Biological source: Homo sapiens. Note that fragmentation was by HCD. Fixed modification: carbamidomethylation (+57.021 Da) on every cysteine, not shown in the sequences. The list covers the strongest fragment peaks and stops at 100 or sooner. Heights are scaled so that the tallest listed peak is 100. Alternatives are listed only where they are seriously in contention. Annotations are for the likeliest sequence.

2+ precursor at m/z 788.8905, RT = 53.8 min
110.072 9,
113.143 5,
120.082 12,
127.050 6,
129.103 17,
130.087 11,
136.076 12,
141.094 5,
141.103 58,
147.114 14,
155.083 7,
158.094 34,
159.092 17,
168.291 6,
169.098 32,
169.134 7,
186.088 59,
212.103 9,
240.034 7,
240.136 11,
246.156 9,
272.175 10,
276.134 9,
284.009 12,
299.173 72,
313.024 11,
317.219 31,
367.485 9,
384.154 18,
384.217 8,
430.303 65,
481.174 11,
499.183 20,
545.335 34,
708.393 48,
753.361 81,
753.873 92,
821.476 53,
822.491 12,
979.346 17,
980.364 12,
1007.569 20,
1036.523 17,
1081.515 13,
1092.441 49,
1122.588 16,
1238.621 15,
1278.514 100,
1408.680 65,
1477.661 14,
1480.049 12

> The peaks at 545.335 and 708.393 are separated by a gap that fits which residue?
The separation is 163.058, consistent with tyrosine (Y) at residue mass 163.063.

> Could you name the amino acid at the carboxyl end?
K = lysine.

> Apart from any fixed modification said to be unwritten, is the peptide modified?
None to report.

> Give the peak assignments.
y1 = 147.114; y3 = 317.219; y4 = 430.303; y5 = 545.335; y6 = 708.393; y7 = 821.476; y8 = 1007.569; y9 = 1122.588; y13 = 1408.680; y14^2 = 753.361; b2 = 169.098; y1-18 = 129.103; y1-17 = 130.087; a2 = 141.103; PG internal = 155.083; PGG internal = 212.103; PGGGD internal = 384.154; PGGGDD internal = 499.183; Y immonium = 136.076; W immonium = 159.092

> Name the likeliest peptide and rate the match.
APGGGDDWIYDLGIK
Reliability: confident
Competing matches: none in contention

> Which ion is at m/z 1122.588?
The peak at m/z 1122.588 is assigned to y9, which represents the last 9 residues (DWIYDLGIK), charge 1+.

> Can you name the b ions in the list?
b2.

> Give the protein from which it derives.
Carboxypeptidase B2 (CPB2, Q96IY4), residues 365 to 379.